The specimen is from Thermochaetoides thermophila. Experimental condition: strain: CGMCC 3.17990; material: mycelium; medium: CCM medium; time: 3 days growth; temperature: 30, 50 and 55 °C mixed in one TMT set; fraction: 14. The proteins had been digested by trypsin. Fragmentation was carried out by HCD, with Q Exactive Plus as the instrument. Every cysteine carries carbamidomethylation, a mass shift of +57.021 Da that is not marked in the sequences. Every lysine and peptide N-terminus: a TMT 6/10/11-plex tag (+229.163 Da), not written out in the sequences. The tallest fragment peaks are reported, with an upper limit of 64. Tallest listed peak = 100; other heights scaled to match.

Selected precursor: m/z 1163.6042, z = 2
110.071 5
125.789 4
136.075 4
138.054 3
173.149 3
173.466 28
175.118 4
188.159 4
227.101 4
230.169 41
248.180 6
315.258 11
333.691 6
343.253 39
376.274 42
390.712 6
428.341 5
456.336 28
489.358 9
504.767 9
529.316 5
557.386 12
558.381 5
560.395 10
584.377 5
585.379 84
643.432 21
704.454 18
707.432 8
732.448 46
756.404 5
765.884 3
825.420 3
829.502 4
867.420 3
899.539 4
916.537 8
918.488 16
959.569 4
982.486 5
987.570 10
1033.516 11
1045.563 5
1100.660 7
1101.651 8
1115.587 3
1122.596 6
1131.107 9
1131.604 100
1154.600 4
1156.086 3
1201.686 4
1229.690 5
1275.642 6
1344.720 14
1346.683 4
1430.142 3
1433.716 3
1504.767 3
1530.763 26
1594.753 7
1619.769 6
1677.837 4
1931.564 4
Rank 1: LLEFPSALEDCDM(ox)AIK
Estimated confidence: 99%
Modifications: oxidation on M13; Molecular formula: C97[13C]8H170N20[15N]2O32S2; Error: -2.7 ppm; Explained intensity: 79%; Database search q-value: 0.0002; Observed mass: 2325.194 Da; Residues whose order the peaks leave open: C11-D12
Annotated peaks: 376.274 y1 | 489.358 y2 | 560.395 y3 | 707.432 y4 | 982.486 y6 | 1594.753 y12 | 343.253 b1 | 456.336 b2 | 585.379 b3 | 732.448 b4 | 829.502 b5 | 916.537 b6 | 987.570 b7 | 1100.660 b8 | 1229.690 b9 | 1344.720 b10 | 1619.769 b12 | 643.432 y4-CH4SO | 918.488 y6-CH4SO | 1033.516 y7-CH4SO | 1275.642 y9-CH4SO | 1346.683 y10-CH4SO | 1433.716 y11-CH4SO | 1530.763 y12-CH4SO | 1677.837 y13-CH4SO | 315.258 a1 | 428.341 a2 | 557.386 a3 | 704.454 a4 | 959.569 a7 | 1131.604 prec-CH4SO(2+) | 1154.600 prec-H2O(2+) | 230.169 cleaved tag